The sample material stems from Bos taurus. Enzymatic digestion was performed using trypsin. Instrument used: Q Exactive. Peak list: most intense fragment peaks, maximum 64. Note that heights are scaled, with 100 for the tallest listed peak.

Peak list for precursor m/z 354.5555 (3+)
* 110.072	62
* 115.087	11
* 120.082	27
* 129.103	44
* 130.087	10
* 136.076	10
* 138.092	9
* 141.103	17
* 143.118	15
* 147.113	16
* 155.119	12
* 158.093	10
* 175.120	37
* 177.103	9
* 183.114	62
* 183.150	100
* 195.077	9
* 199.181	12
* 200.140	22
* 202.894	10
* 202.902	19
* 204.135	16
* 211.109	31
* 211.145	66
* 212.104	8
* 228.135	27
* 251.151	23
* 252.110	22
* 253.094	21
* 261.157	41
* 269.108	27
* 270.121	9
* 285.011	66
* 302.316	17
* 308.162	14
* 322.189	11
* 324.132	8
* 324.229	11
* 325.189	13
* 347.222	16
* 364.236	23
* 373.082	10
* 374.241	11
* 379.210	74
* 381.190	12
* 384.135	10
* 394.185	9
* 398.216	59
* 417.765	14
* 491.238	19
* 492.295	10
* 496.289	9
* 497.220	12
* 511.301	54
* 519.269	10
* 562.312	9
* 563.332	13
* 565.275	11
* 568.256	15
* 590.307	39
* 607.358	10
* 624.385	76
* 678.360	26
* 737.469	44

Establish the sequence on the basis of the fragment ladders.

Given a precursor m/z of 354.5555 and a charge of 3+, the neutral mass equals 1060.645 Da.

In the y series, reading runs from the C-terminus and begins at water plus a proton (19.018):
y1 147.113: +128.095 = K
y2 261.157: +114.044 = N
y3 398.216: +137.059 = H
y4 511.301: +113.085 = L/I
y5 624.385: +113.084 = L/I
y6 737.469: +113.084 = L/I
Interval from the last y ion to the full peptide (MH+): 324.18 = a gap of unknown composition

In the b series, reading runs from the N-terminus and begins at a proton (1.007):
b2 228.135: +227.128 = a gap consistent with A + R, or L/I + N, or Q + V
b3 325.189: +97.054 = P

Result: <227.128>PLLLHNK, incomplete where a mass is shown. Read L as L or I.

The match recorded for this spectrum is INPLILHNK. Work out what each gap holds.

- IN: calculated 227.127, observed 227.128
The whole peptide comes to 1060.639 Da, against 1060.645 measured.

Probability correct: 99%
Explained peaks: 110.072: Imm-H; 129.103: y1-H2O; 130.087: y1-NH3; 147.113: y1; 200.140: a2; 211.109: b2-NH3; 228.135: b2; 261.157: y2; 308.162: b3-NH3; 324.229: int PLI; 325.189: b3; 364.236: int ILH; 381.190: y3-NH3; 398.216: y3; 417.765: y7^2; 511.301: y4; 607.358: y5-NH3; 624.385: y5; 737.469: y6